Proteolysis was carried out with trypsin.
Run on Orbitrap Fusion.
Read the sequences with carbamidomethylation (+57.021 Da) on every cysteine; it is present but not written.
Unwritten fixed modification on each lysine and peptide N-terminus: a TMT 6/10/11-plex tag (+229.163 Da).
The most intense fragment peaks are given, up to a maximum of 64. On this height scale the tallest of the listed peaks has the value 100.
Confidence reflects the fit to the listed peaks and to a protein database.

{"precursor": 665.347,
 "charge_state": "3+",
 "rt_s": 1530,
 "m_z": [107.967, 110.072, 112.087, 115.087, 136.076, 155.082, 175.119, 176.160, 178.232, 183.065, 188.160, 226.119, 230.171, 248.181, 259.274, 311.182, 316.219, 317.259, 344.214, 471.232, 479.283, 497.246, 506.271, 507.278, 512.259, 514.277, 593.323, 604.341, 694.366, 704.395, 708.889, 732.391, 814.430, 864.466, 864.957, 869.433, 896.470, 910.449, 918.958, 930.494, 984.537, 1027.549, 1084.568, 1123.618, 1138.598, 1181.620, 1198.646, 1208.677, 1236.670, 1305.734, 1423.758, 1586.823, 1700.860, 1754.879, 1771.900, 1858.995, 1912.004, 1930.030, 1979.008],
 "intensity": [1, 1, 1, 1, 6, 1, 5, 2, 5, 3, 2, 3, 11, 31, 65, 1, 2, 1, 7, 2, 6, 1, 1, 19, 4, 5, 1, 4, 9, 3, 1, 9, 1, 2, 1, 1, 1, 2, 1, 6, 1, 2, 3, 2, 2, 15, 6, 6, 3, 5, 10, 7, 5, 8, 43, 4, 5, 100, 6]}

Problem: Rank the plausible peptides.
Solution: NYPQPGPPRPM(+15.99)PNQR, high

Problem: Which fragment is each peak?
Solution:
- b2, 507.278
- tag ion, 230.171
- y13-CH4SO, 1423.758
- y6-CH4SO, 694.366
- b4, 732.391
- y14-CH4SO, 1586.823
- b1, 344.214
- a9, 1208.677
- a2, 479.283
- y11-CH4SO, 1198.646
- immonium Y, 136.076
- y4, 514.277
- y1, 175.119
- b9, 1236.670
- a4, 704.395
- a1, 316.219
- immonium R-NH3, 112.087
- b6-NH3, 869.433
- y4-NH3, 497.246

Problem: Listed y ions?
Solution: y1 and y4.

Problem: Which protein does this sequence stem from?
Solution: Uncharacterized protein YqfQ (yqfQ, P54474), residues 10 to 24.